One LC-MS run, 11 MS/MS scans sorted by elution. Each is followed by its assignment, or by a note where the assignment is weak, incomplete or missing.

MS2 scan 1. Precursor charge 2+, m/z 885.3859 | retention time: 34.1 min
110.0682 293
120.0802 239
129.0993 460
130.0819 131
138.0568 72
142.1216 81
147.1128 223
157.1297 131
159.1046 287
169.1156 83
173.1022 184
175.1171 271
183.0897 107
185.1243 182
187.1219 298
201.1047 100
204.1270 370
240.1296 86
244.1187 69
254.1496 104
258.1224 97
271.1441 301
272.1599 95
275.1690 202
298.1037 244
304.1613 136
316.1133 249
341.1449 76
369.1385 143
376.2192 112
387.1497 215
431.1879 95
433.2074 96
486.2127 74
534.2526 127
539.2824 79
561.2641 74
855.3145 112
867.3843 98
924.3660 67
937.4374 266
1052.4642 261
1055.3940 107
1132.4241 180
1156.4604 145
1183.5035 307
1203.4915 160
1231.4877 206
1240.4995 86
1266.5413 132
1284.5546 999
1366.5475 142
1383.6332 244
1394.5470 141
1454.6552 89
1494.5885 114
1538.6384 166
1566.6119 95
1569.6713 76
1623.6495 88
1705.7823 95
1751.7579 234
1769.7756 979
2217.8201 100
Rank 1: EADAVTMDGGYVYTAGK + a sodium ion in place of a proton (+21.982 Da) (site open) (90%)
Annotated peaks: 147.1128 y1, 254.1496 int(AVT-H2O), 272.1599 int(AVT), 275.1690 y3, 298.1037 b3-H2O, 316.1133 b3, 369.1385 b4-H2O, 376.2192 y4, 387.1497 b4, 486.2127 b5, 539.2824 y5, 855.3145 b8, 1052.4642 y10, 1132.4241 b11, 1183.5035 y11, 1203.4915 a12, 1231.4877 b12, 1266.5413 y12-H2O, 1284.5546 y12, 1366.5475 a13, 1383.6332 y13, 1394.5470 b13, 1454.6552 y14, 1538.6384 a15, 1566.6119 b15, 1569.6713 y15, 1623.6495 b16

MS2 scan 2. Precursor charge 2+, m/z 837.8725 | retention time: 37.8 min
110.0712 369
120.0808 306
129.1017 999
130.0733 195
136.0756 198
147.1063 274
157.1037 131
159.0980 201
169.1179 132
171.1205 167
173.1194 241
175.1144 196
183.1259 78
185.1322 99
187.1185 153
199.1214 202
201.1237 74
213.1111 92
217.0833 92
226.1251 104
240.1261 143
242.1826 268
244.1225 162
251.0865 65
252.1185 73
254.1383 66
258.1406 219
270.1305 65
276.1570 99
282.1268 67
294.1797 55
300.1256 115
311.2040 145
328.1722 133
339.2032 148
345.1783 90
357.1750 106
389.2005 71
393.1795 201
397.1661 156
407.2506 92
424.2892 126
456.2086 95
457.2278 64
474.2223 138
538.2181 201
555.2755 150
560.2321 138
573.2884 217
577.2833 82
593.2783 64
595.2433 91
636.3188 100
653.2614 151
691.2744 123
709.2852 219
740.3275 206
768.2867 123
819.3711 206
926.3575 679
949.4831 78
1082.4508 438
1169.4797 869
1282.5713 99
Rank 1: IKC[+45.9877]ISGVSADDC[+45.9877]IEK isolated at M+2 (99%)
Annotated peaks: 129.1017 y1-H2O, 242.1826 b2, 258.1406 y2-H2O, 276.1570 y2, 573.2884 b5-H2O, 653.2614 y5, 768.2867 y6, 926.3575 y8, 1082.4508 y10, 1169.4797 y11, 1282.5713 y12

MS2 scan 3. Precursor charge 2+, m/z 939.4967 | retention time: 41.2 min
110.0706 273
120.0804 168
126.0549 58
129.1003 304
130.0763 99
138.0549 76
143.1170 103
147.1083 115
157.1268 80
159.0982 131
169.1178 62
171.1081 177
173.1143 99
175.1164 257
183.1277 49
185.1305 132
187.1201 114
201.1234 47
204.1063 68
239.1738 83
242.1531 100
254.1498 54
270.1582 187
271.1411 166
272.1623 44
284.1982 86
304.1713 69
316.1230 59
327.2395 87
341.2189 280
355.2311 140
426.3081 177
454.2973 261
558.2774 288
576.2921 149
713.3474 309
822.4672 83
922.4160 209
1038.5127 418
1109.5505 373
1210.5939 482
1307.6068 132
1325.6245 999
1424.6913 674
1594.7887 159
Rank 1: VALGLVDTAVPEHW[+15.9949]AQR (70%)
Annotated peaks: 110.0706 immonium H, 143.1170 a2, 175.1164 y1, 185.1305 int(AL), 254.1498 int(TAV-H2O), 272.1623 int(TAV), 284.1982 b3, 341.2189 b4, 355.2311 int(ALGL), 426.3081 a5, 454.2973 b5, 558.2774 y4-H2O, 576.2921 y4, 713.3474 y5, 822.4672 b9-H2O, 922.4160 y7-NH3, 1038.5127 y8, 1109.5505 y9, 1210.5939 y10, 1307.6068 y11-H2O, 1325.6245 y11, 1424.6913 y12, 1594.7887 y14

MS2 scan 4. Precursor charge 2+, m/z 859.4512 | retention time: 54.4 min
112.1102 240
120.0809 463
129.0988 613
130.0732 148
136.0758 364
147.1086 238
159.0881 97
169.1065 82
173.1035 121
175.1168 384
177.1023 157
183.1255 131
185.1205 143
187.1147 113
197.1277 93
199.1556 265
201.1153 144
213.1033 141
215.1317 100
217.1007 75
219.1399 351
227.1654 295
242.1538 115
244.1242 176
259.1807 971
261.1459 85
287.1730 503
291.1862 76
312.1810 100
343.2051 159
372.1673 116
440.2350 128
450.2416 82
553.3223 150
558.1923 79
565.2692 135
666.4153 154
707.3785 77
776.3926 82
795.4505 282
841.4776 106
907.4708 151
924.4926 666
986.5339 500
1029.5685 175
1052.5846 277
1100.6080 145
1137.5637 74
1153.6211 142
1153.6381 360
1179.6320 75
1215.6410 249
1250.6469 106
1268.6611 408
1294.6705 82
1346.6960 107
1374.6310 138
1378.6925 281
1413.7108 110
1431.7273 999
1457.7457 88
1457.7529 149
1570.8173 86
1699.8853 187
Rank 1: [+26.0157]-FLYDTKEEILQHR (85%)
Annotated peaks: 120.0809 immonium F, 136.0758 immonium Y, 175.1168 y1, 259.1807 a2, 287.1730 b2, 312.1810 y2, 440.2350 y3, 450.2416 b3, 553.3223 y4, 565.2692 b4, 666.4153 y5, 776.3926 b6-H2O, 795.4505 y6, 907.4708 y7-NH3, 924.4926 y7, 1052.5846 y8, 1153.6381 y9, 1250.6469 y10-H2O, 1268.6611 y10, 1413.7108 y11-H2O, 1431.7273 y11

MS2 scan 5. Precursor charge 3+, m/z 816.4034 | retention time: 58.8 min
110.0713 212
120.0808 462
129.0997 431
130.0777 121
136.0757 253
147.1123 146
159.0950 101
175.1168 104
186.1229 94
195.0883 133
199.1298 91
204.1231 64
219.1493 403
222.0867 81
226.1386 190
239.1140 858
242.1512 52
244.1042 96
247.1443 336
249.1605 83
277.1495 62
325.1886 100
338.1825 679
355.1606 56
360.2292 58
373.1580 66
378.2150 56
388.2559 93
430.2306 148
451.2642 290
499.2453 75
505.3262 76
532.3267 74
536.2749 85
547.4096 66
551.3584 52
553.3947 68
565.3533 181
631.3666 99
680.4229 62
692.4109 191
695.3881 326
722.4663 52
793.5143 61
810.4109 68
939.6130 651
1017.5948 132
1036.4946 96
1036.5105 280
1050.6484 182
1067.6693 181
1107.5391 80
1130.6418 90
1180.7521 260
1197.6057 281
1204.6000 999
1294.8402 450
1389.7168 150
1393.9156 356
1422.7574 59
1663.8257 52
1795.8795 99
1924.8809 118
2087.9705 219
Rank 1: VFLYEDQYGKPAPEDYPLFR (99%)
Annotated peaks: 120.0808 immonium F, 136.0757 immonium Y, 175.1168 y1, 219.1493 a2, 247.1443 b2, 360.2292 b3, 532.3267 y4, 695.3881 y5, 810.4109 y6, 1036.5105 y8, 1107.5391 y9, 1204.6000 y10, 1389.7168 y12, 1663.8257 y14-NH3, 1795.8795 y15, 1924.8809 y16, 2087.9705 y17

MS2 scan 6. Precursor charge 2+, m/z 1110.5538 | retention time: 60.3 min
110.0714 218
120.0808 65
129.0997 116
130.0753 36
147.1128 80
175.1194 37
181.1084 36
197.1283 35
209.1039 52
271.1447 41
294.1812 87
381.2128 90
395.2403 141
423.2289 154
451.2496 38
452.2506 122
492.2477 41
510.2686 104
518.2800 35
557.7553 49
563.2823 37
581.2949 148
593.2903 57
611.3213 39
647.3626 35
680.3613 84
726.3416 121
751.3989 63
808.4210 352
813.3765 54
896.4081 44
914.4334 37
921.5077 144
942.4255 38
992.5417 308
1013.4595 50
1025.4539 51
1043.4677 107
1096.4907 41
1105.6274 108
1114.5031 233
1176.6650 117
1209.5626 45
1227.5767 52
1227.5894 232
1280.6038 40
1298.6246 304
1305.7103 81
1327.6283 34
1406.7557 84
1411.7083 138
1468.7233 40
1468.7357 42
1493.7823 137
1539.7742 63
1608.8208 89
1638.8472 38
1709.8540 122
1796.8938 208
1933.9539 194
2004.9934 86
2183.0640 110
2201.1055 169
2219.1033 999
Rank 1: ITAHSTDSTEAIAIGAVEASFK isolated at M+1 (99%)
Annotated peaks: 110.0714 immonium H, 120.0808 immonium F, 147.1128 y1, 181.1084 int(AH-CO), 197.1283 b2-H2O, 209.1039 int(AH), 294.1812 y2, 381.2128 y3, 452.2506 y4, 510.2686 b5, 557.7553 b11++, 563.2823 y5-H2O, 581.2949 y5, 611.3213 b6, 680.3613 y6, 726.3416 b7, 751.3989 y7, 808.4210 y8, 813.3765 b8, 896.4081 b9-H2O, 921.5077 y9, 992.5417 y10, 1025.4539 b10-H2O, 1043.4677 b10, 1096.4907 b11-H2O, 1105.6274 y11, 1114.5031 b11, 1176.6650 y12, 1227.5894 b12, 1280.6038 b13-H2O, 1298.6246 b13, 1305.7103 y13, 1406.7557 y14, 1411.7083 b14, 1468.7233 b15, 1493.7823 y15, 1539.7742 b16, 1608.8208 y16, 1638.8472 b17, 1709.8540 y17, 1796.8938 y18, 1933.9539 y19, 2004.9934 y20

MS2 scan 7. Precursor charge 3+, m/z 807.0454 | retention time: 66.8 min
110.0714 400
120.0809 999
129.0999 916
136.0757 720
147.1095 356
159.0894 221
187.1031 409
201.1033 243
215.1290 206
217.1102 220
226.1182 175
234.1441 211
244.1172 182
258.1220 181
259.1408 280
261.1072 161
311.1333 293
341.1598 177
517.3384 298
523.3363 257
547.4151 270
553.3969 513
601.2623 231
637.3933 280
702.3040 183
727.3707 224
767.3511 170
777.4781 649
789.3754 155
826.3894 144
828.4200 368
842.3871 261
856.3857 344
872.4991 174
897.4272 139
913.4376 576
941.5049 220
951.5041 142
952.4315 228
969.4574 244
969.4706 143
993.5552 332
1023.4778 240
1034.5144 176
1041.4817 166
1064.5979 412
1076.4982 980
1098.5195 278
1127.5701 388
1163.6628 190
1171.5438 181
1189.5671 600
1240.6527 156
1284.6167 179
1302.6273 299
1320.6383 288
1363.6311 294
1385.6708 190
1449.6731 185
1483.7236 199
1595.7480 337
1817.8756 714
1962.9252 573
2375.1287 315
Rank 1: M[+15.9949]PQDLPSALEMLYADHNEISK isolated at M+1 (85%) / MP[+15.9949]QDLPSALEMLYADHNEISK isolated at M+1 (10%)
The fragments leave the site open.
Annotated peaks (best match): 110.0714 immonium H, 136.0757 immonium Y, 234.1441 y2, 601.2623 b5, 727.3707 y6, 767.3511 b7-H2O, 842.3871 y7, 856.3857 b8, 913.4376 y8, 952.4315 b9-NH3, 969.4706 b9, 1023.4778 y18++, 1034.5144 b10-CH4SO, 1076.4982 y9, 1098.5195 b10, 1189.5671 y10, 1302.6273 y11-H2O, 1320.6383 y11, 1449.6731 y12, 1817.8756 y16

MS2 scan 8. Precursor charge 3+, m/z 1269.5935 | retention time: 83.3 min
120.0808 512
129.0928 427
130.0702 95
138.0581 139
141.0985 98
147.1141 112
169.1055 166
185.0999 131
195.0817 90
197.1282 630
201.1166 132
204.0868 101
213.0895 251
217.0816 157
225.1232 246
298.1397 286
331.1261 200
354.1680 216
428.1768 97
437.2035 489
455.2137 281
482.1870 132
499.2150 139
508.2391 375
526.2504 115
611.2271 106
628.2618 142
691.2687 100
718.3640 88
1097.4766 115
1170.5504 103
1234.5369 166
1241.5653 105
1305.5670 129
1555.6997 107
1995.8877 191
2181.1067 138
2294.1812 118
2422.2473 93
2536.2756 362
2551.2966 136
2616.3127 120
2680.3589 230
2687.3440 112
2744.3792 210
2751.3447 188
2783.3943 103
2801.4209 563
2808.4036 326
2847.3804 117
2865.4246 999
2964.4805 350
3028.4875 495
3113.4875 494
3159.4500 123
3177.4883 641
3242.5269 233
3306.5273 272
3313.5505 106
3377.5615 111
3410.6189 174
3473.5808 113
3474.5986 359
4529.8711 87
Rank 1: TDNPAEC[+45.9877]YGGTEEQLALAIKDHLAHVQQMC[+45.9877]AVEK isolated at M+2 (90%)
Annotated peaks: 130.0702 y2-NH3++, 147.1141 y1, 217.0816 b2, 298.1397 int(PAE), 331.1261 b3, 428.1768 b4, 482.1870 b5-NH3, 499.2150 b5, 611.2271 b6-NH3, 628.2618 b6, 2751.3447 y24, 2808.4036 y25, 2847.3804 y26-H2O, 2865.4246 y26, 3028.4875 y27, 3159.4500 y28-H2O, 3177.4883 y28, 3306.5273 y29, 3377.5615 y30, 3474.5986 y31

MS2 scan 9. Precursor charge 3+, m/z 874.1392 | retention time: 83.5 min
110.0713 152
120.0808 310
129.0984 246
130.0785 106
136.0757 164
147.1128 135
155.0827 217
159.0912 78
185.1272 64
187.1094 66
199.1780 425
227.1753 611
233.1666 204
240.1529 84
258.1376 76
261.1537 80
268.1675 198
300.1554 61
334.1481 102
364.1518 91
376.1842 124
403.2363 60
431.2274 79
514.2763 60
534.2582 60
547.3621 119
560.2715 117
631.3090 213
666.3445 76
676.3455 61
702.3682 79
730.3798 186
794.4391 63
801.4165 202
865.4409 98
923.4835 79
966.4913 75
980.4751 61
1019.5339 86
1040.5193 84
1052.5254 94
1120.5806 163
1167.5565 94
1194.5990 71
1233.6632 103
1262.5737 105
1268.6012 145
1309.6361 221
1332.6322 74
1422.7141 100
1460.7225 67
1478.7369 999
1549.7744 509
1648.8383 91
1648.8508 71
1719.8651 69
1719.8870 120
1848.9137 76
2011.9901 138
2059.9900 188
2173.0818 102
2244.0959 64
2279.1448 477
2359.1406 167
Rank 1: ILIPGIYEAVAPLTDEEKNLYEK isolated at M+2 (99%)
Annotated peaks: 136.0757 immonium Y, 147.1128 y1, 155.0827 int(PG), 199.1780 a2, 227.1753 b2, 268.1675 int(IPG), 300.1554 int(EAV), 364.1518 int(YEA), 431.2274 int(PGIY), 560.2715 int(PGIYE), 631.3090 int(PGIYEA), 666.3445 y5, 794.4391 y6, 923.4835 y7, 1052.5254 y8, 1167.5565 y9, 1268.6012 y10, 1460.7225 y12-H2O, 1478.7369 y12, 1549.7744 y13, 1648.8383 y14, 1719.8870 y15, 1848.9137 y16, 2011.9901 y17, 2279.1448 y20

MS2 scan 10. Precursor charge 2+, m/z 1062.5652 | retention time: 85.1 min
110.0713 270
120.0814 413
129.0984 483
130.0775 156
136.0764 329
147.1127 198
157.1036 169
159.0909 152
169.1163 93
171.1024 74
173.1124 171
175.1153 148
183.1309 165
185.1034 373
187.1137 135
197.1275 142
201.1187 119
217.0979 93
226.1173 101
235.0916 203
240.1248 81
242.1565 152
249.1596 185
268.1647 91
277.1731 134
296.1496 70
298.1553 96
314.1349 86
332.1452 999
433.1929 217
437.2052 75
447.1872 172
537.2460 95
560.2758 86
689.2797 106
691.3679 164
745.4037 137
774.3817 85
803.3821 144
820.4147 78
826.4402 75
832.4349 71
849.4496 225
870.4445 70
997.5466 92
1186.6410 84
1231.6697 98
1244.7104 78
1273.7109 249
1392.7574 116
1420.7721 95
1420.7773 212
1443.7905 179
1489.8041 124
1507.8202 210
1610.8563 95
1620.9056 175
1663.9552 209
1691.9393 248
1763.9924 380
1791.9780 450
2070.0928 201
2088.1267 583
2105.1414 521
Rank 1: YISDLTRPLTLFSLATPSE (90%)
Annotated peaks: 120.0814 immonium F, 136.0764 immonium Y, 235.0916 y2, 249.1596 a2, 314.1349 y3-H2O, 332.1452 y3, 433.1929 y4, 745.4037 b13-H2O++, 832.4349 b7-NH3, 849.4496 b7, 1273.7109 b11, 1420.7773 b12, 1489.8041 b13-H2O, 1507.8202 b13, 1620.9056 b14, 1691.9393 b15

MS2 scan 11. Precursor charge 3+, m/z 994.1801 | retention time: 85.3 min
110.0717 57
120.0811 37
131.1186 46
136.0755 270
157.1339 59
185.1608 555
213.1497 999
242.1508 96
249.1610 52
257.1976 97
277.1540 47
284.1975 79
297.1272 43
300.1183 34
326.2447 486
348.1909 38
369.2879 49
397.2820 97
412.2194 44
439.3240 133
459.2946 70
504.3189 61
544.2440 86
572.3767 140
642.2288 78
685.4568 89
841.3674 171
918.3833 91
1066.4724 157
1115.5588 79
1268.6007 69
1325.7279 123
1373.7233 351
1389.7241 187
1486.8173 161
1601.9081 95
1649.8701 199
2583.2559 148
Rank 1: LVLAPDNM[+15.9949]NAYLYLGAEYMHIIQALK (80%) / LVLAP[+15.9949]DNMNAYLYLGAEYMHIIQALK (10%)
The fragments leave the site open.
Annotated peaks (best match): 110.0717 immonium H, 136.0755 immonium Y, 242.1508 int(LGA), 284.1975 int(VLA), 326.2447 b3, 348.1909 int(AYL), 369.2879 a4, 397.2820 b4, 459.2946 y4, 572.3767 y5, 685.4568 y6, 1373.7233 y12, 1486.8173 y13, 1649.8701 y14

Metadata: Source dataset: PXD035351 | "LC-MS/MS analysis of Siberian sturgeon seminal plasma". Species sampled: Acipenser baerii. Recorded for this sample: material: seminal plasma; treatment: LH-RH injection. The protease here was trypsin. What were the spectra measured on? Orbitrap Exploris 480.